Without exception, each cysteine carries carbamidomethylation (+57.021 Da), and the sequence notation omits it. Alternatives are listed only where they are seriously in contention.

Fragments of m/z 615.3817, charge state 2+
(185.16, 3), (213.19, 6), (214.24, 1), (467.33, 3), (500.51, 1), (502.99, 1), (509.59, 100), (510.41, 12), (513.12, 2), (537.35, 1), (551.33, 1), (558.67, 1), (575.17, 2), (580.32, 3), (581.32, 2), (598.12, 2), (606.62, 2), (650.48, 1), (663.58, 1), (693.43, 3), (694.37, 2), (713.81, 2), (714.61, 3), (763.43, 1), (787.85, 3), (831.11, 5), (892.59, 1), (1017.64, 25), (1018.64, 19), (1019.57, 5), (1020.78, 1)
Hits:
1. IVPNILLEQGK(+6) [99%]
Molecular formula: C50[13C]6H98N14O16 | Precursor error: +0.2 ppm | Explained intensity: 77% | Backbone bonds with an ion: 5 of 10 | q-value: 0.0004 | From protein: Citrate synthase, mitochondrial (Cs, Q9CZU6) | Residues: 383-393 | Organism: Mus musculus | Residues whose order the peaks leave open: I1-V2, P3-I5, Q9-K11
Fragment assignments:
467.33	y(4)
580.32	y(5)
693.43	y(6)
1017.64	y(9)
509.59	y(9)²⁺
213.19	b(2)
537.35	b(5)
650.48	b(6)
892.59	b(8)
185.16	a(2)
606.62	p-H2O²⁺
1018.64	y(9) M+1

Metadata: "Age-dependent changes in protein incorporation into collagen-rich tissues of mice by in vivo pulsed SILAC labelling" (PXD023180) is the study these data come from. Organism(s): Mus musculus. Conditions of this sample: treatment: pulsed SILAC heavy lysine diet. Protein digestion was performed with trypsin. Fragmentation was carried out by CID. Fragment tolerance: 0.5 m/z.